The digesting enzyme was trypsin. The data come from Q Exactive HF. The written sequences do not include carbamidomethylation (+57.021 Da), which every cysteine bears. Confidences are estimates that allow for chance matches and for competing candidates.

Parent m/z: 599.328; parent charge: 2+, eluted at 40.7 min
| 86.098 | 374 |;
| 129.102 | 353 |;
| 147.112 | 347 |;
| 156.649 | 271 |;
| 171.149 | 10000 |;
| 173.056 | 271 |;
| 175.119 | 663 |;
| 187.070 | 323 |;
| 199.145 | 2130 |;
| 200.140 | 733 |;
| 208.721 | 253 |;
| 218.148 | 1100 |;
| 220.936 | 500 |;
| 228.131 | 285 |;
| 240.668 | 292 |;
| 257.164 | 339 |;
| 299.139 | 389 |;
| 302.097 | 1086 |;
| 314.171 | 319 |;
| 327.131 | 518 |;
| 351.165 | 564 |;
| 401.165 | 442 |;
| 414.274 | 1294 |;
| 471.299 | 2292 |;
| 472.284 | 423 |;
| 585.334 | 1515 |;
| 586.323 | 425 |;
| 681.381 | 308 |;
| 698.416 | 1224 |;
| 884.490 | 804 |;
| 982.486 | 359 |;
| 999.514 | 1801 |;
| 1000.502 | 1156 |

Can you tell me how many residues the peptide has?
It has 12 residues.

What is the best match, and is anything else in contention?
VVDGELNGPVAK
Match confidence: 0.99
Close rivals: none

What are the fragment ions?
171.15: a2, 471.30: y5, 199.15: b2, 999.51: y10, 585.33: y6, 414.27: y4, 698.42: y7, 218.15: y2, 302.10: internal-DGE, 884.49: y9, 200.14: y2-18, 401.17: internal-VDGE, 86.10: imm. L/I, 982.49: y10-17, 129.10: y1-18, 147.11: y1, 187.07: internal-GE, 314.17: b3, 681.38: y7-17, 173.06: internal-DG

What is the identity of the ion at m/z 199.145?
At m/z 199.145 the ion is b2, which denotes the first 2 residues (VV), charge 1+.